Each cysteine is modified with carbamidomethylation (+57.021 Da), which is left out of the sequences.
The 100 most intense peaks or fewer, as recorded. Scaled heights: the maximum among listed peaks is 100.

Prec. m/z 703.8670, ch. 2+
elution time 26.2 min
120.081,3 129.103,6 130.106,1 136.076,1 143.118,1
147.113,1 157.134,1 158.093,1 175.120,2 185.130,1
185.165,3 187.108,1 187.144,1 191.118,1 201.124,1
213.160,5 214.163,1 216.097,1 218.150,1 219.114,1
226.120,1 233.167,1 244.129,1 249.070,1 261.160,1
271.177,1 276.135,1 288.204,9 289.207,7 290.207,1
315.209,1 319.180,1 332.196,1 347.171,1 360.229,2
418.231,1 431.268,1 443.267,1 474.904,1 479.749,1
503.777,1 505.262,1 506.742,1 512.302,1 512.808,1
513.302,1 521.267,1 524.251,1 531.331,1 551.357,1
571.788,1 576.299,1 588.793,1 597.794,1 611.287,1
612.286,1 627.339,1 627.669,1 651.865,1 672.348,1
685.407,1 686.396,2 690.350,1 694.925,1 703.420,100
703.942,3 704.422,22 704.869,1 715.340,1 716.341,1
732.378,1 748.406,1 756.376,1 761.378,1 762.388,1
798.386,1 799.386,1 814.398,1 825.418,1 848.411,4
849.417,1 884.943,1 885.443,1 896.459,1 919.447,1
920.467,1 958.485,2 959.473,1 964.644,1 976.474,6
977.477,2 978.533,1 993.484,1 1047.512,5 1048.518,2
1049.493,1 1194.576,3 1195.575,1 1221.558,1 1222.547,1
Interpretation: VLFAGASANASEAAK
Assignment confidence: firm, 99%
PTMs: none | Molecular formula: C61H99N17O21 | Monoisotopic mass: 1405.7201 Da | Error: -0.5 ppm | Intensity explained: 26% | Measured neutral mass: 1405.719 Da
Explained peaks:
ion	m/z
immonium F	120.081
y1-H2O	129.103
y1-H2O+i	130.106
y1	147.113
a2	185.165
internal-FA-CO	191.118
y2-NH3	201.124
b2	213.160
b2+i	214.163
internal-GAS	216.097
y2	218.150
internal-FA	219.114
internal-LF-CO	233.167
internal-LF	261.160
y3-H2O	271.177
internal-FAG	276.135
internal-LFA	332.196
internal-FAGA	347.171
b3	360.229
y4	418.231
b4	431.268
y5	505.262
y12(2+)	524.251
y6	576.299
y13-H2O(2+)	588.793
y13(2+)	597.794
y7	690.350
y8	761.378
y8+i	762.388
y9	848.411
y9+i	849.417
b10-NH3	885.443
y10	919.447
y11	976.474
y11+i	977.477
y12	1047.512
y12+i	1048.518
y13	1194.576
y13+i	1195.575

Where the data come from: Protein cleavage by trypsin. Instrument and fragmentation method: LTQ Orbitrap Elite, HCD.